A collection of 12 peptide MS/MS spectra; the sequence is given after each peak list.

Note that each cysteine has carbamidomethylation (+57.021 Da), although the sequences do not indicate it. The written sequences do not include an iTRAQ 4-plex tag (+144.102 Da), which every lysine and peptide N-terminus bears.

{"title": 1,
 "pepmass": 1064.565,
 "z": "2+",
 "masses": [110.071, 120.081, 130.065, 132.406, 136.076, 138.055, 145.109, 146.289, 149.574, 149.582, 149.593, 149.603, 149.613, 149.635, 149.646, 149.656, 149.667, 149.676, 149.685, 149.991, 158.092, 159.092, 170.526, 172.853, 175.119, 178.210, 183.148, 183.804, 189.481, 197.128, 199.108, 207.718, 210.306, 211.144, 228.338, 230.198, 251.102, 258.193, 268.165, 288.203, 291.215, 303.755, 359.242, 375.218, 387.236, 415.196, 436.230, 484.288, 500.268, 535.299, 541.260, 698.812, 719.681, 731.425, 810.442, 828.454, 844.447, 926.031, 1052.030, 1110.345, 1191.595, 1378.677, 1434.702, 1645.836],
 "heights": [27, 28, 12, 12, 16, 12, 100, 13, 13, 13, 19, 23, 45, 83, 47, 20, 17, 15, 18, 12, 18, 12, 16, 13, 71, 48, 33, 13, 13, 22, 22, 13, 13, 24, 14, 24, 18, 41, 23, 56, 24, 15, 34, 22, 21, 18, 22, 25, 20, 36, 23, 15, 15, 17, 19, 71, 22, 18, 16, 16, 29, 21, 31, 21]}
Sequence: IEPPLGWSFEPTNVELR 99%
Protein: BOS complex subunit NOMO1 (Nomo1, Q6GQT9); Organism: Mus musculus; Observed mass: 2127.115 Da
Peak labels: 120.081 = immonium F | 145.109 = tag ion | 158.092 = y(1)-NH3 | 159.092 = immonium W | 175.119 = y(1) | 230.198 = a(1) | 258.193 = b(1) | 268.165 = int(PLG) | 288.203 = y(2) | 359.242 = a(2) | 387.236 = b(2) | 484.288 = b(3) | 541.260 = int(PTNVE) | 810.442 = y(7)-H2O | 828.454 = y(7) | 1191.595 = y(10) | 1434.702 = y(12)

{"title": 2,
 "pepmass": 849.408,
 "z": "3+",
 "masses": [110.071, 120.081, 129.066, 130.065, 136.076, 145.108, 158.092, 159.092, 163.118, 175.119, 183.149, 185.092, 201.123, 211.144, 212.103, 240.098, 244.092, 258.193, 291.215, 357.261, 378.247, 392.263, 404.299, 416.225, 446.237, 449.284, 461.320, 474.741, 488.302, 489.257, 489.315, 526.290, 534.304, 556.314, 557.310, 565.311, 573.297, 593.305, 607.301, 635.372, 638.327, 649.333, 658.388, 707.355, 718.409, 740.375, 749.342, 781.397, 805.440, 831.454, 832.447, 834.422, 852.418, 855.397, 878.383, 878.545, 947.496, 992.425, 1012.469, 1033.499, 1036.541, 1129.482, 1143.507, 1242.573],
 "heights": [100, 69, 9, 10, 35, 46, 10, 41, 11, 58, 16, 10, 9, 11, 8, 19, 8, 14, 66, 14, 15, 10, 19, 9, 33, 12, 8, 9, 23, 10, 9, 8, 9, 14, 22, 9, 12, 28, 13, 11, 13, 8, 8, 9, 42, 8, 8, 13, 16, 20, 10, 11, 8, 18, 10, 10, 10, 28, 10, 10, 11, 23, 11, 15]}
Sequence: FELGSSSIAHMVMGTTDQFSTR 90%
Protein: Endoplasmic reticulum aminopeptidase 1 (Erap1, Q9EQH2); Organism: Mus musculus; Observed mass: 2545.202 Da
Peak labels: 110.071 = immonium H | 120.081 = immonium F | 145.108 = tag ion | 158.092 = y(1)-NH3 | 175.119 = y(1) | 534.304 = b(3) | 638.327 = y(5) | 852.418 = b(7) | 947.496 = b(8)-H2O | 1012.469 = y(9) | 1036.541 = b(9) | 1143.507 = y(10) | 1242.573 = y(11)

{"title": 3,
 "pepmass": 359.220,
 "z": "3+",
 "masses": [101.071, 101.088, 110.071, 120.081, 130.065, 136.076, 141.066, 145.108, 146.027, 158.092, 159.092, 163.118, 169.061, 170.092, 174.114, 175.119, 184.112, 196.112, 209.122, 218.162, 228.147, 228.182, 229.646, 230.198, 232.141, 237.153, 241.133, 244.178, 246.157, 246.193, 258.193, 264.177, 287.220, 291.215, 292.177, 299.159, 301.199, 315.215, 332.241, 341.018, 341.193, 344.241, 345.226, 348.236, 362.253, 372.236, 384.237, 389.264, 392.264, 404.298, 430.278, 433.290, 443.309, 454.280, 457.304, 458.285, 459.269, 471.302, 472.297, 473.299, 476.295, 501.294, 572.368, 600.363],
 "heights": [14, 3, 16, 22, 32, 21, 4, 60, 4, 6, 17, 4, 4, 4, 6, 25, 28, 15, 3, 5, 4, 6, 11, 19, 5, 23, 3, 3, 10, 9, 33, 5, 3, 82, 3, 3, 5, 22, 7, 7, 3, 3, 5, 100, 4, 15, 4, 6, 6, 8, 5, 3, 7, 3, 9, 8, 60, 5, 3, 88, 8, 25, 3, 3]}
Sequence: LGWVQGK 99%
Protein: Carboxylesterase 5A (Ces5a, Q6AW46); Organism: Mus musculus; Observed mass: 1074.638 Da
Peak labels: 101.071 = immonium Q | 145.108 = tag ion | 159.092 = immonium W | 230.198 = a(1) | 258.193 = b(1) | 287.220 = a(2) | 291.215 = y(1) | 315.215 = b(2) | 348.236 = y(2) | 458.285 = y(3)-H2O | 459.269 = y(3)-NH3 | 473.299 = a(3) | 476.295 = y(3) | 501.294 = b(3) | 572.368 = a(4) | 600.363 = b(4)

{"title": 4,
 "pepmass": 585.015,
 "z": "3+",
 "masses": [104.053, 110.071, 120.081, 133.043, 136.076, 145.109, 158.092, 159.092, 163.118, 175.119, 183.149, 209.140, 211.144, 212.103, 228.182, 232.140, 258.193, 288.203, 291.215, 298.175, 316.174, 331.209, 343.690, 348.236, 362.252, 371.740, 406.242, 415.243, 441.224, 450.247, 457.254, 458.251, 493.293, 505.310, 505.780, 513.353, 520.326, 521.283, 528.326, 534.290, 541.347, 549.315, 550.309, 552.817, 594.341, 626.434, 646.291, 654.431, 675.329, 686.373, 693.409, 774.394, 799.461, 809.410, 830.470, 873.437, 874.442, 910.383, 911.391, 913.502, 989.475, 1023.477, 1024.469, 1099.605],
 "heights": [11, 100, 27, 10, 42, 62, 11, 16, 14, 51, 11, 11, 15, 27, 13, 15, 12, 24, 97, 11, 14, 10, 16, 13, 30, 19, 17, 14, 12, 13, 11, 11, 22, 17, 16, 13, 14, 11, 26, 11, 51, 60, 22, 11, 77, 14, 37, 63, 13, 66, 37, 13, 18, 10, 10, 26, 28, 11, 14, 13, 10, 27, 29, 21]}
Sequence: VSPLLPATHVTMAK 99%
Protein: Isoleucine--tRNA ligase, mitochondrial (Iars2, Q8BIJ6); Organism: Mus musculus; Observed mass: 1752.023 Da
Peak labels: 104.053 = immonium M | 110.071 = immonium H | 145.109 = tag ion | 291.215 = y(1) | 298.175 = int(SPL) | 331.209 = b(2) | 362.252 = y(2) | 457.254 = y(7)-H2O²⁺ | 493.293 = y(3) | 513.353 = a(4) | 541.347 = b(4) | 550.309 = y(9)²⁺ | 594.341 = y(4) | 626.434 = a(5) | 654.431 = b(5) | 693.409 = y(5) | 830.470 = y(6) | 913.502 = y(7)-H2O | 1099.605 = y(9)

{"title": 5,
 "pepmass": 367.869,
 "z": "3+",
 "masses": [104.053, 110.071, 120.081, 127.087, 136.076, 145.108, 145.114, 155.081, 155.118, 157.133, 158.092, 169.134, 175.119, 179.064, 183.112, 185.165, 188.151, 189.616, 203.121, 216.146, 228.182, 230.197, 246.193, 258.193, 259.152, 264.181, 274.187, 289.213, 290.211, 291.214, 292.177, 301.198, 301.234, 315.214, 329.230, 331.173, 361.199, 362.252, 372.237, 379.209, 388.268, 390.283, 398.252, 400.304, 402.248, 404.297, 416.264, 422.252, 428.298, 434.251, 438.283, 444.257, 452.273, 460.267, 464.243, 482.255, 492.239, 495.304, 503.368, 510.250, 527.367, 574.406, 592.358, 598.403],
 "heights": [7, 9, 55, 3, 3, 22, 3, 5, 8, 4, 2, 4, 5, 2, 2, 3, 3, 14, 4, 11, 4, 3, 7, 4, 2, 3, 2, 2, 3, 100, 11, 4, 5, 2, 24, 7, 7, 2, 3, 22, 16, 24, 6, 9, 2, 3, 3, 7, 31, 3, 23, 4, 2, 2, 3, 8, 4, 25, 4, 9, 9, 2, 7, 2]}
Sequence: FSMPGFK 90%
Protein: AHNAK nucleoprotein (Ahnak, E9Q616); Organism: Mus musculus; Observed mass: 1100.585 Da
Peak labels: 104.053 = immonium M | 120.081 = immonium F | 127.087 = int(PG-CO) | 145.108 = tag ion | 155.081 = int(PG) | 264.181 = a(1) | 274.187 = y(1)-NH3 | 291.214 = y(1) | 292.177 = b(1) | 361.199 = b(2)-H2O | 379.209 = b(2) | 438.283 = y(2) | 482.255 = a(3) | 492.239 = b(3)-H2O | 495.304 = y(3) | 510.250 = b(3) | 592.358 = y(4)

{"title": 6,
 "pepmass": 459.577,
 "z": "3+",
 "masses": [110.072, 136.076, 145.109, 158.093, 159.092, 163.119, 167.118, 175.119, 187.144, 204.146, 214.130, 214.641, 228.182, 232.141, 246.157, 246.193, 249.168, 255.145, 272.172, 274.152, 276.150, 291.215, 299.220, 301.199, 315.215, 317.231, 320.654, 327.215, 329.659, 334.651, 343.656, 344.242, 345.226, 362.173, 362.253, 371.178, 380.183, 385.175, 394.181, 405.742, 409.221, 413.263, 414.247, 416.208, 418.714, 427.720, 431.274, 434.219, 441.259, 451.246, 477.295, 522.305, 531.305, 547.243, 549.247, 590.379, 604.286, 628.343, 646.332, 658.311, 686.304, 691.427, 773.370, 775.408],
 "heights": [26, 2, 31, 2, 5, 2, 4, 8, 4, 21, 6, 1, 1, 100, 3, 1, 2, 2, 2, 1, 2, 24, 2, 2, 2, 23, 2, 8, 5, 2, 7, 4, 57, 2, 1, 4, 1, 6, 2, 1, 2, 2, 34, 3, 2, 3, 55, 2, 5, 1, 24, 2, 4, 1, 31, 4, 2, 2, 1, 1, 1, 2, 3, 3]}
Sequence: MGTDHTIWK 99%
Protein: Actin-like 11 (Actl11, Q9D5V1); Organism: Mus musculus; Observed mass: 1375.709 Da
Peak labels: 110.072 = immonium H | 145.109 = tag ion | 159.092 = immonium W | 276.150 = b(1) | 291.215 = y(1) | 334.651 = b(5)-H2O²⁺ | 343.656 = b(5)²⁺ | 385.175 = b(6)-H2O²⁺ | 394.181 = b(6)²⁺ | 405.742 = y(5)-H2O²⁺ | 416.208 = b(3)-H2O | 434.219 = b(3) | 477.295 = y(2) | 549.247 = b(4) | 590.379 = y(3) | 658.311 = a(5) | 686.304 = b(5) | 691.427 = y(4)

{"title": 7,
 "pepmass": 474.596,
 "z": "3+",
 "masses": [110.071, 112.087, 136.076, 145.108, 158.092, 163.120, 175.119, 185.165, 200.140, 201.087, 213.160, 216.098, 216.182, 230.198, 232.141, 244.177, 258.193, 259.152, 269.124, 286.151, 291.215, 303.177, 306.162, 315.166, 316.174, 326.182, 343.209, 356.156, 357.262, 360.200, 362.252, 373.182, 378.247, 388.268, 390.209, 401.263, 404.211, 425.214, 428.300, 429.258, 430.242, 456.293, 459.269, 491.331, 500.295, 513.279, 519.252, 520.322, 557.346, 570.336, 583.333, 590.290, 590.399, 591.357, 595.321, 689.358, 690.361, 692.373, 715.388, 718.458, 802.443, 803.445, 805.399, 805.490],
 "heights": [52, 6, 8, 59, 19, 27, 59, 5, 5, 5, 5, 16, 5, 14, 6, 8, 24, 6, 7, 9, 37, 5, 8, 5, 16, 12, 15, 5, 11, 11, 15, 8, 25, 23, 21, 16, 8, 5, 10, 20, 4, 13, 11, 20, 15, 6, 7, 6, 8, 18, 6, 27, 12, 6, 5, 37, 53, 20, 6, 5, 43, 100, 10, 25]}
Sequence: GNIATNHNLPAR 99%
Protein: Probable isocitrate dehydrogenase [NAD] gamma 2, mitochondrial (Q8BPC6); Organism: Mus musculus; Observed mass: 1420.766 Da
Peak labels: 110.071 = immonium H | 112.087 = immonium R-NH3 | 145.108 = tag ion | 158.092 = y(1)-NH3 | 175.119 = y(1) | 316.174 = b(2) | 326.182 = y(3)-NH3 | 343.209 = y(3) | 401.263 = a(3) | 429.258 = b(3) | 456.293 = y(4) | 500.295 = b(4) | 570.336 = y(5) | 583.333 = b(5)-H2O | 715.388 = b(6)

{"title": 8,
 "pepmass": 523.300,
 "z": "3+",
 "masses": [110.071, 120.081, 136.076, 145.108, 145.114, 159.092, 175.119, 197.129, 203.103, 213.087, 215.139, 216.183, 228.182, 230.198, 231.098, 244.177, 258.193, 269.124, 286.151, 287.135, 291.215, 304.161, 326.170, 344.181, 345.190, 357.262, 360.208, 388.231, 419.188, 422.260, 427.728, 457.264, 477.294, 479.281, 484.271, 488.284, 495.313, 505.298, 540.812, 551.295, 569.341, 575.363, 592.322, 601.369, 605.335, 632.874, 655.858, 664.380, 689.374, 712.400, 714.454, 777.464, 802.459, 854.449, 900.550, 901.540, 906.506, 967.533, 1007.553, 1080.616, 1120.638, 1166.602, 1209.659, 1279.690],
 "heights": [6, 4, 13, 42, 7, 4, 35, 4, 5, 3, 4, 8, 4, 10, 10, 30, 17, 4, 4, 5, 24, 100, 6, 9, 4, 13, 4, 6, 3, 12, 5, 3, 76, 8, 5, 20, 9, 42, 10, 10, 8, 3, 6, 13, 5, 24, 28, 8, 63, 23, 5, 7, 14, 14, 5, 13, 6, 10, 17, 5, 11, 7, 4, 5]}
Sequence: ITELLYKDER 99%
Protein: Leucine-rich PPR motif-containing protein, mitochondrial (Lrpprc, Q6PB66); Organism: Mus musculus; Observed mass: 1566.878 Da
Peak labels: 136.076 = immonium Y | 145.108 = tag ion | 175.119 = y(1) | 230.198 = a(1) | 258.193 = b(1) | 286.151 = y(2)-H2O | 287.135 = y(2)-NH3 | 304.161 = y(2) | 326.170 = int(TEL-H2O) | 344.181 = int(TEL) | 419.188 = y(3) | 427.728 = y(5)²⁺ | 457.264 = int(TELL) | 484.271 = y(6)²⁺ | 488.284 = b(3) | 540.812 = y(7)²⁺ | 551.295 = int(YKD) | 575.363 = b(7)²⁺ | 601.369 = b(4) | 605.335 = y(8)²⁺ | 632.874 = b(8)²⁺ | 655.858 = y(9)²⁺ | 664.380 = int(LYKD) | 714.454 = b(5) | 854.449 = y(5) | 967.533 = y(6) | 1080.616 = y(7) | 1209.659 = y(8)

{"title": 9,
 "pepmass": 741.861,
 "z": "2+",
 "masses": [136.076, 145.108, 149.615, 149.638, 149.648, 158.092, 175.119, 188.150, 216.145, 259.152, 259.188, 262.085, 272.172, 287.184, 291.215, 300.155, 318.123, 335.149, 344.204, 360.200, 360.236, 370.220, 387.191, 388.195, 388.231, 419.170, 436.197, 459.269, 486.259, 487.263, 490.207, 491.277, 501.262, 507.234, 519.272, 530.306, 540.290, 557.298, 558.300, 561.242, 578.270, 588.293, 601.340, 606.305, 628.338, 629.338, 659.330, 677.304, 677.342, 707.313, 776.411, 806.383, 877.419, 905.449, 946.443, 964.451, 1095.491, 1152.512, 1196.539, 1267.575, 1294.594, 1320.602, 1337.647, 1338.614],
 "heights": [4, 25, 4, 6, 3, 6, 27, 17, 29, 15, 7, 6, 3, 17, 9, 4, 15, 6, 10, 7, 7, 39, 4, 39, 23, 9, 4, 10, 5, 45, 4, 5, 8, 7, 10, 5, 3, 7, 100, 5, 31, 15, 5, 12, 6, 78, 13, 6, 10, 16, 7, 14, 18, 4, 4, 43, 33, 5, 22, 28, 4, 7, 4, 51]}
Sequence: AATMSAVEAATCR 99%
Protein: Pyrroline-5-carboxylate reductase 3 (Pycr3, Q9DCC4); Organism: Mus musculus; Observed mass: 1481.707 Da
Peak labels: 145.108 = tag ion | 158.092 = y(1)-NH3 | 175.119 = y(1) | 188.150 = a(1) | 216.145 = b(1) | 259.188 = a(2) | 262.085 = int(TC) | 287.184 = b(2) | 300.155 = int(AVE) | 318.123 = y(2)-NH3 | 335.149 = y(2) | 360.236 = a(3) | 370.220 = b(3)-H2O | 388.231 = b(3) | 419.170 = y(3)-NH3 | 436.197 = y(3) | 490.207 = y(4)-NH3 | 491.277 = a(4) | 501.262 = b(4)-H2O | 507.234 = y(4) | 519.272 = b(4) | 561.242 = y(5)-NH3 | 578.270 = y(5) | 588.293 = b(5)-H2O | 606.305 = b(5) | 659.330 = b(6)-H2O | 677.342 = b(6) | 707.313 = y(6) | 776.411 = b(7) | 806.383 = y(7) | 877.419 = y(8) | 905.449 = b(8) | 946.443 = y(9)-H2O | 964.451 = y(9) | 1095.491 = y(10) | 1196.539 = y(11) | 1267.575 = y(12)

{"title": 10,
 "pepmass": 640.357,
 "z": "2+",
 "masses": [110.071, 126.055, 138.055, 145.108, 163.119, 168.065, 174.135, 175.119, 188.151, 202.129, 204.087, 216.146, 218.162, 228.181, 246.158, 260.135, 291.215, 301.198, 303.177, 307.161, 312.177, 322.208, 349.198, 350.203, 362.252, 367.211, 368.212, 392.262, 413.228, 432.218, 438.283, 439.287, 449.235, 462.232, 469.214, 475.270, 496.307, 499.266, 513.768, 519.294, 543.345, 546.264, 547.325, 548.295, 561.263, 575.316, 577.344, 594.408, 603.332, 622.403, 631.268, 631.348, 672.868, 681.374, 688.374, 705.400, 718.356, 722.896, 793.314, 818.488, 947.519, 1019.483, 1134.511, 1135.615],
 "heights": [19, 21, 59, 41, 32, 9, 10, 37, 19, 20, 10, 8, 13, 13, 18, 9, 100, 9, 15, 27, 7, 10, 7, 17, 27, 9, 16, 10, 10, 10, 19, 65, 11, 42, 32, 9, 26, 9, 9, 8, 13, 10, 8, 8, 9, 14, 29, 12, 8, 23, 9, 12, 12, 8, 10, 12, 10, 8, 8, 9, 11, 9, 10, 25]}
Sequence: TSEIQSQAK 99%
Protein: Apolipoprotein A-II (Apoa2, P09813); Organism: Mus musculus; Observed mass: 1278.699 Da
Peak labels: 145.108 = tag ion | 218.162 = a(1) | 246.158 = b(1) | 291.215 = y(1) | 362.252 = y(2) | 462.232 = b(3) | 547.325 = a(4) | 575.316 = b(4) | 577.344 = y(4) | 631.348 = p-H2O²⁺ | 688.374 = y(5)-NH3 | 705.400 = y(5) | 818.488 = y(6) | 947.519 = y(7)

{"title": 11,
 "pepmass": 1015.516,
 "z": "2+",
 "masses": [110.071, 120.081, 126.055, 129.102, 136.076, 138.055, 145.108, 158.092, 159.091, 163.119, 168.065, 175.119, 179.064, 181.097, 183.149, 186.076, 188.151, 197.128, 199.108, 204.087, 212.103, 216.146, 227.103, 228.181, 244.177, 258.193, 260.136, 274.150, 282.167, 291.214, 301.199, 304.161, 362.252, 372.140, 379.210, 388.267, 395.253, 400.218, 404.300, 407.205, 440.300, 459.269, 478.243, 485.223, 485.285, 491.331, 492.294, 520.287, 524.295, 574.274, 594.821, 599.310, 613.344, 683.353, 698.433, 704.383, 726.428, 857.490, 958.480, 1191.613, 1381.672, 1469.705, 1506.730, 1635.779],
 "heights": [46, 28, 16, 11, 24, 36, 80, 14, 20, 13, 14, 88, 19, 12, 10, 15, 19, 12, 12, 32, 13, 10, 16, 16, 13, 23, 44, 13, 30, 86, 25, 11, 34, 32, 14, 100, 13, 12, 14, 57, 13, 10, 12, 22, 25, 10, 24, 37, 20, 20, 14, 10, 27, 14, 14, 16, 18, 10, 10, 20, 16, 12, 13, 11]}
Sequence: HIEWESVLTNTAGCLR 90%
Observed mass: 2029.017 Da
Peak labels: 110.071 = immonium H | 145.108 = tag ion | 158.092 = y(1)-NH3 | 159.091 = immonium W | 175.119 = y(1) | 282.167 = b(1) | 395.253 = b(2) | 524.295 = b(3) | 1191.613 = y(11) | 1506.730 = y(13) | 1635.779 = y(14)

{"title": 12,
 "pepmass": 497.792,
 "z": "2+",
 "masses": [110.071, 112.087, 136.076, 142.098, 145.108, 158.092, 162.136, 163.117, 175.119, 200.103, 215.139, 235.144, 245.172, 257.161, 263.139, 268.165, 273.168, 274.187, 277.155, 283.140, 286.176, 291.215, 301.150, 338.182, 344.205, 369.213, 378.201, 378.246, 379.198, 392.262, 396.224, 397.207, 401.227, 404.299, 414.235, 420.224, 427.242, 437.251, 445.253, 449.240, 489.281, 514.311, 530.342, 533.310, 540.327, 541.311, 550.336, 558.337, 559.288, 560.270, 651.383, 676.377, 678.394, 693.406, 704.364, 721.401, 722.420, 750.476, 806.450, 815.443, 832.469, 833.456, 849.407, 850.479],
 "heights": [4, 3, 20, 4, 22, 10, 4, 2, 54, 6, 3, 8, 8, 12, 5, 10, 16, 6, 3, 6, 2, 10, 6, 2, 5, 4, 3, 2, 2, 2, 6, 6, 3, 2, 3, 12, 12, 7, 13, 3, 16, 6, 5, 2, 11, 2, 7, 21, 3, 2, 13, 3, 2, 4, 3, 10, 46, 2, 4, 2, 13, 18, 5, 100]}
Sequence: QATLYVR 99%
Protein: Hyaluronidase PH-20 (Spam1, P48794); Organism: Mus musculus; Observed mass: 993.569 Da
Peak labels: 112.087 = immonium R-NH3 | 136.076 = immonium Y | 145.108 = tag ion | 158.092 = y(1)-NH3 | 175.119 = y(1) | 215.139 = int(TL) | 235.144 = int(YV-CO) | 245.172 = a(1) | 257.161 = y(2)-NH3 | 263.139 = int(YV) | 268.165 = int(ATL-H2O) | 273.168 = b(1) | 274.187 = y(2) | 277.155 = int(LY) | 286.176 = int(ATL) | 344.205 = b(2) | 378.201 = int(TLY) | 420.224 = y(3)-NH3 | 427.242 = b(3)-H2O | 437.251 = y(3) | 445.253 = b(3) | 449.240 = int(ATLY) | 489.281 = p-NH3²⁺ | 530.342 = a(4) | 533.310 = y(4)-NH3 | 540.327 = b(4)-H2O | 541.311 = b(4)-NH3 | 550.336 = y(4) | 558.337 = b(4) | 651.383 = y(5) | 693.406 = a(5) | 721.401 = b(5) | 722.420 = y(6)

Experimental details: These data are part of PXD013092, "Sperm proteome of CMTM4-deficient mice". The sample comes from Mus musculus. The sample: material: sperm; itraq mix: Cmtm4 knockout and wild type. Protein digestion was performed with trypsin. Spectra from Q Exactive.